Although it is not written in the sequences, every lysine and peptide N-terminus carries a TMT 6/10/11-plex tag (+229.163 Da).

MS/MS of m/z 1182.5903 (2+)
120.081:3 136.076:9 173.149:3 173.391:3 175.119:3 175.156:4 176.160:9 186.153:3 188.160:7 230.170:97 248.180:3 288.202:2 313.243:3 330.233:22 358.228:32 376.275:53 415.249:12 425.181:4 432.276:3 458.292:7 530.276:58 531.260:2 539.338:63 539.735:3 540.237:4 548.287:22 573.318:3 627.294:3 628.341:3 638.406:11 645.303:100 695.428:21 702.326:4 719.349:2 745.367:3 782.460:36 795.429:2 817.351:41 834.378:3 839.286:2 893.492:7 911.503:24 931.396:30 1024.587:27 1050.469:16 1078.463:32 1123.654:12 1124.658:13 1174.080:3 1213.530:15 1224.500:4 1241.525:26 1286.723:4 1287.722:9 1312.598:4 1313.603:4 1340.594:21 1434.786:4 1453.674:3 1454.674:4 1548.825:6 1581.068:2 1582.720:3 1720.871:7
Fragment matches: 376.275 = y1 | 539.338 = y2 | 638.406 = y3 | 695.428 = y4 | 782.460 = y5 | 911.503 = y6 | 1024.587 = y7 | 1123.654 = y8 | 1286.723 = y9 | 358.228 = b1 | 415.249 = b2 | 530.276 = b3 | 645.303 = b4 | 702.326 = b5 | 817.351 = b6 | 931.396 = b7 | 1078.463 = b8 | 1241.525 = b9 | 1340.594 = b10 | 1453.674 = b11 | 1582.720 = b12 | 893.492 = y6-18 | 627.294 = b4-18 | 1224.500 = b9-17 | 330.233 = a1 | 1050.469 = a8 | 1213.530 = a9 | 1312.598 = a10 | 1174.080 = precursor-17^2+ | 425.181 = int(NFY) | 120.081 = imm(F) | 136.076 = imm(Y) | 230.170 = intact tag | 1124.658 = y8 iso1 | 1313.603 = a10 iso1 | 1454.674 = b11 iso1
Candidate peptides:
* QGDDGDNFYVIESGVYK - 99%
Mods: only the fixed ones | Formula: C100[13C]8H160N22[15N]2O35 | Calculated monoisotopic mass: 2363.1687 Da | Precursor error: -1.1 ppm | Intensity explained: 86% | Protein match: cAMP-dependent protein kinase type II regulatory subunit (Pka-R2, P81900) | Protein positions: 154-170 | Order not shown by the fragments: none

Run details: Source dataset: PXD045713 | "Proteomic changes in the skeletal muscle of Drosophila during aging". Taxonomy: Drosophila melanogaster. Proteins were subjected to digestion with trypsin. Instrument and fragmentation method: Orbitrap Fusion, HCD.